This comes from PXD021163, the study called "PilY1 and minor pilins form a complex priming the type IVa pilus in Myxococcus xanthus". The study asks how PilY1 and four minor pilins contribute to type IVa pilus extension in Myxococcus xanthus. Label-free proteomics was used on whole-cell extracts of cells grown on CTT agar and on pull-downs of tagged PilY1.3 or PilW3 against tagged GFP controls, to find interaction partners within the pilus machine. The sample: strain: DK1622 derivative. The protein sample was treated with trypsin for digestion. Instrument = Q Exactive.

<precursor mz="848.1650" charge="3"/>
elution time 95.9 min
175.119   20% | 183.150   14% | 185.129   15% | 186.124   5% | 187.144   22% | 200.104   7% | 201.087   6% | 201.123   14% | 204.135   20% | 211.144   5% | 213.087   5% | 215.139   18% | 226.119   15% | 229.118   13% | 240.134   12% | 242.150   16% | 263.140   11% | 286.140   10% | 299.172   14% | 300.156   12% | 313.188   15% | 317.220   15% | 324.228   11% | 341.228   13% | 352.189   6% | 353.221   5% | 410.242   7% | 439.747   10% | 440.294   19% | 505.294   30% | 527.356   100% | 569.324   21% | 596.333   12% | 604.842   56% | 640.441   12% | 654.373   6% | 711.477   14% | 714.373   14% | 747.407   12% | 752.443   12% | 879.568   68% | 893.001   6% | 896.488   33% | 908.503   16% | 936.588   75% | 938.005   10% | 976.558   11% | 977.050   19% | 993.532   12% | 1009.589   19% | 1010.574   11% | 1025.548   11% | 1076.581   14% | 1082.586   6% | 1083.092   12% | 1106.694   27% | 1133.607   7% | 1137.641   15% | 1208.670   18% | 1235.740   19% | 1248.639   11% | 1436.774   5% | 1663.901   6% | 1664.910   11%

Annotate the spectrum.
183.150 int(LP-CO)
185.129 b2
186.124 y2-H2O
200.104 int(QA)
201.123 int(VE-CO)
204.135 y2
211.144 int(LP)
226.119 int(GPA)
229.118 int(VE)
240.134 int(PAA)
242.150 int(LQ)
286.140 int(VEG)
299.172 int(GLQ)
300.156 int(AVE)
313.188 int(LQA)
317.220 y3
324.228 int(LPL)
341.228 b3
353.221 int(PAAL)
439.747 b10-H2O²⁺
505.294 b11²⁺
527.356 y5
569.324 b12²⁺
596.333 b13-NH3²⁺
604.842 b13²⁺
640.441 y6
654.373 b14²⁺
711.477 y7
747.407 b16²⁺
752.443 b8
879.568 y9
896.488 b10
936.588 y10
1009.589 b11
1106.694 y12
1137.641 b12
1208.670 b13
1235.740 y13
1436.774 b15
1663.901 b18
1664.910 b18 13C

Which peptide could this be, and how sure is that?
LARPATAASGLQAVEGLGPAALPLLGK (prob. 99%)